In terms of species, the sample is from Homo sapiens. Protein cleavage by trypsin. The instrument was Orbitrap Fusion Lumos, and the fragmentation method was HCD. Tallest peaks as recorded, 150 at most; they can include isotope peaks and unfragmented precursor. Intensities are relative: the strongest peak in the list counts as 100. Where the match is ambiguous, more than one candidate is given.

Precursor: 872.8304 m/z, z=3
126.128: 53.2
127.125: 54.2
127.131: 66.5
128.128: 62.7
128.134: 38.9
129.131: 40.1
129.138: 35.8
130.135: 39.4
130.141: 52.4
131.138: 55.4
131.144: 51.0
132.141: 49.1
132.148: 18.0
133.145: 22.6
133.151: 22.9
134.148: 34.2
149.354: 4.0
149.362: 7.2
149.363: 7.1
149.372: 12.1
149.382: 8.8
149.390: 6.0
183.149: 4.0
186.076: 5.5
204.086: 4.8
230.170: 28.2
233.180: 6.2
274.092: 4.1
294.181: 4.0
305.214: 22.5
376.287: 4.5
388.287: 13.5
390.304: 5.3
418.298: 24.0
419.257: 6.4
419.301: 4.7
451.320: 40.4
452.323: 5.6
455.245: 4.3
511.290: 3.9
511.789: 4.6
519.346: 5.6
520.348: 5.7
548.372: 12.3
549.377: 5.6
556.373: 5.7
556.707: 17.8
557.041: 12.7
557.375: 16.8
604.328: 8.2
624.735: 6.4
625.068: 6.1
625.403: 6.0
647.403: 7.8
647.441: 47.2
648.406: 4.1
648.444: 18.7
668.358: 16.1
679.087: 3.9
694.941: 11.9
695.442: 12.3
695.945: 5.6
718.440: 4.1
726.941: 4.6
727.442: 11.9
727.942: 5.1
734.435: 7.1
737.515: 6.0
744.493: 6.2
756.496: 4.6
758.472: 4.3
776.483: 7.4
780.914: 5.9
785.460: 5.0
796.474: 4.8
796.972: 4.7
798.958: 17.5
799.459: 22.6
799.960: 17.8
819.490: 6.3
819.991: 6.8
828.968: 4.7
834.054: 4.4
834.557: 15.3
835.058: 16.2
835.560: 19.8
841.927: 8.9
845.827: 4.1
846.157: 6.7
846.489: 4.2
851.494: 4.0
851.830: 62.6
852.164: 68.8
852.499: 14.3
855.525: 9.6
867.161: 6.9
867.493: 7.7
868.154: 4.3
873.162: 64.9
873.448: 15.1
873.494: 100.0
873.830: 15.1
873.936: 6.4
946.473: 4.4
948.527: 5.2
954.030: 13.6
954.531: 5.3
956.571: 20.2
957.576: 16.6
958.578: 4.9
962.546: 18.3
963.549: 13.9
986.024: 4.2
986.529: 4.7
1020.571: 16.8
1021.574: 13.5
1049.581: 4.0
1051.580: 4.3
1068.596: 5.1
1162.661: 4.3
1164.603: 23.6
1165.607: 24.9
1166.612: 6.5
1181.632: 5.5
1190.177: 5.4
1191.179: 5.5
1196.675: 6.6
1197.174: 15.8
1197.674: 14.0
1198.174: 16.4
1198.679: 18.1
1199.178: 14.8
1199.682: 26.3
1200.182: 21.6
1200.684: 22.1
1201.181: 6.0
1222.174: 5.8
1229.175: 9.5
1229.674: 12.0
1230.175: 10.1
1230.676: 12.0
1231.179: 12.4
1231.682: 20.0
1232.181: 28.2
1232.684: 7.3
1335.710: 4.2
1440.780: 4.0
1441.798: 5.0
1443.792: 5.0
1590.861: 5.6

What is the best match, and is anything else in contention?
- (+304.21)-LTQSLDSDK(+304.21)PM(+15.99)EPVK(+304.21) 0.99

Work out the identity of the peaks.
126.128 = reporter, 127.125 = reporter, 127.131 = reporter, 128.128 = reporter, 128.134 = reporter, 129.131 = reporter, 129.138 = reporter, 130.135 = reporter, 130.141 = reporter, 131.138 = reporter, 131.144 = reporter, 132.141 = reporter, 132.148 = reporter, 133.145 = reporter, 133.151 = reporter, 134.148 = reporter, 305.214 = cleaved tag, 390.304 = a1, 418.298 = b1, 419.301 = b1 M+1, 451.320 = y1, 452.323 = y1 M+1, 519.346 = b2, 647.403 = b3, 647.441 = y3, 648.406 = b3 M+1, 648.444 = y3 M+1, 694.941 = y7-CH4SO++, 695.442 = y7-CH4SO++ M+1, 695.945 = y7-CH4SO++ M+2, 726.941 = y7++, 734.435 = b4, 758.472 = y4-H2O, 776.483 = y4, 798.958 = b9++, 799.459 = b9++ M+1, 799.960 = b9++ M+2, 851.494 = precursor-CH4SO+++, 867.161 = precursor-NH3+++, 867.493 = precursor-NH3+++ M+1, 956.571 = y6-CH4SO, 957.576 = y6-CH4SO M+1, 958.578 = y6-CH4SO M+2, 962.546 = b6, 963.549 = b6 M+1, 1020.571 = y6, 1021.574 = y6 M+1, 1049.581 = b7, 1164.603 = b8, 1165.607 = b8 M+1, 1166.612 = b8 M+2

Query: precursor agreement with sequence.
Computed m/z 872.8293, giving +1.2 ppm error.

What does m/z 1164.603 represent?
The peak at m/z 1164.603 is b8: the first 8 residues (LTQSLDSD), charge 1+.

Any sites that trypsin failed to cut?
None.

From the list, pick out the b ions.
b1, b2, b3, b4, b6, b7, b8 and b9.